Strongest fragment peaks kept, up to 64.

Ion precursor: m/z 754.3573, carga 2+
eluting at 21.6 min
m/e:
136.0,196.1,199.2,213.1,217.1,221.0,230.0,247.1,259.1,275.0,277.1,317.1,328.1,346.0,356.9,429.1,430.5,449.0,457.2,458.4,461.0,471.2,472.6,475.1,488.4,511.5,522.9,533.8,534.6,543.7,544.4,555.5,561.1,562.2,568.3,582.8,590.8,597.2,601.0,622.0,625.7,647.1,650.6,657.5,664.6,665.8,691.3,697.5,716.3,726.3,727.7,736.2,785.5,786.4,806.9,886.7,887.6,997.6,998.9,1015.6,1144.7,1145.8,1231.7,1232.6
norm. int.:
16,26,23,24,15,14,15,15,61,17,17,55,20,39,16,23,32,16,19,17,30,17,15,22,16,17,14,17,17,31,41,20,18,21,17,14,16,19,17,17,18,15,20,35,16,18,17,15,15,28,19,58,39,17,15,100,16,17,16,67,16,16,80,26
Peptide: EM[Oxidation]SEETQINIAAR, 99%
Mods: oxidation on M2 | Elemental formula: C60H102N18O25S | Calculated mass: 1506.6984 Da | Precursor mass error: +1.1 ppm | Explained intensity: 44% | Backbone bonds with an ion: 9 of 12 | Protein: SpoVT/AbrB domain protein (Ccel_2785, B8I7L2) | Protein positions: 72-84
What each peak is: 886.7 = y8 | 1231.7 = y11 | 1015.6 = y9 | 259.1 = b2-H2O | 317.1 = y3 | 544.4 = y5 | 785.5 = y7 | 346.0 = b3-H2O | 657.5 = y6 | 430.5 = y4 | 1232.6 = y11 13C | 475.1 = b4-H2O | 622.0 = b5 | 277.1 = b2 | 786.4 = y7 13C | 997.6 = y9-H2O | 1144.7 = y10 | 887.6 = y8 13C

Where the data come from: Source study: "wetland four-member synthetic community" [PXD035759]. Sample conditions: organism: Ruminiclostridium cellulolyticum + Desulfovibrio vulgaris + Methanospirillum hungatei + Methanosaeta concilii; strain: H10 + Hildenborough + JF-1 + GP6; material: cells (quad-culture cell pellet); medium: modified VM medium with 10 g/L cellulose. The peptides come from proteins digested with trypsin. The spectra come from LTQ Orbitrap Elite, and fragmentation was by HCD. MS2 resolution: low (0.5 m/z tolerance).